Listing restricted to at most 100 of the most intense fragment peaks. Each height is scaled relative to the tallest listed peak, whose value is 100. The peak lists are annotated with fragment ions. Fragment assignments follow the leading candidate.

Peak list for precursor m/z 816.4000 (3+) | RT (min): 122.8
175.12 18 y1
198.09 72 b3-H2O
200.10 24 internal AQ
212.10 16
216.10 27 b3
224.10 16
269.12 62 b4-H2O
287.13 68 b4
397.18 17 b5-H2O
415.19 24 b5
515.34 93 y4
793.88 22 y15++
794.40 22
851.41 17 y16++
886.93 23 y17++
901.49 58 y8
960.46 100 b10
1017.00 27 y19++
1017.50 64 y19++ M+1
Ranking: {"GASAQLFADVEAEAADAAEDLRAR": "highly likely, 90%"}
Theoretical neutral mass: 2446.1724 Da; Matched intensity: 93%; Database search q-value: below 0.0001; Neutral mass: 2446.178 Da; Order taken from the database: G1-S3, L6-F7, E11-D16, A17-D20, L21-A23

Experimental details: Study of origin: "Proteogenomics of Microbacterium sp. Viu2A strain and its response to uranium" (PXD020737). The analysed material came from Microbacterium sp. Conditions of this sample: strain: Viu2A. The enzyme used for digestion was trypsin. Data acquired on Q Exactive HF.